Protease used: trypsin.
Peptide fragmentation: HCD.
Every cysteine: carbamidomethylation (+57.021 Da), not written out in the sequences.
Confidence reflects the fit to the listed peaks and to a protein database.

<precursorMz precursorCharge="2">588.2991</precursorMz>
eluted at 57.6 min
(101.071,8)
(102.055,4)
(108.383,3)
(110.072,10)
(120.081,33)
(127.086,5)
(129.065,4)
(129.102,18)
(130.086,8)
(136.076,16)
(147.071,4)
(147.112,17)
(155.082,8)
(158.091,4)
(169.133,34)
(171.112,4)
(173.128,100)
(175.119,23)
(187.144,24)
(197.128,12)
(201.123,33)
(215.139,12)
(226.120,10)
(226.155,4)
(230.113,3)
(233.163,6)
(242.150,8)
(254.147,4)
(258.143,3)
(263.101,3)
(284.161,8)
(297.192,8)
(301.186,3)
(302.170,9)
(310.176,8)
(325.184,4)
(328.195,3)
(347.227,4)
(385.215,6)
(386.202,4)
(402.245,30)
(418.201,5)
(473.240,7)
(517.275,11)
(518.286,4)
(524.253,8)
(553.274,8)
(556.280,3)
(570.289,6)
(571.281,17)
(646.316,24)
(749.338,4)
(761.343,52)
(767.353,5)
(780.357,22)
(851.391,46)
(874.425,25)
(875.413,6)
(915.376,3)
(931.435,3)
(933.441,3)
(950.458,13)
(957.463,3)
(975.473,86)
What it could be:
1) TVTLDEVNER	99%
Calculated mass: 1174.5830 Da
Matched intensity: 49%
Backbone bonds with an ion: 7 of 9
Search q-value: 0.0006
Observed mass: 1174.584 Da
Order taken from the database: T1-V2, N8-E9
Peak labels: Imm-E at 102.06; y1-NH3 at 158.09; a2 at 173.13; y1 at 175.12; int TL-CO at 187.14; int TL-H2O at 197.13; b2 at 201.12; int TL at 215.14; b3-H2O at 284.16; b3 at 302.17; y3 at 418.20; y4 at 517.28; y5 at 646.32; y6 at 761.34; y7 at 874.43; y8-H2O at 957.46; y8 at 975.47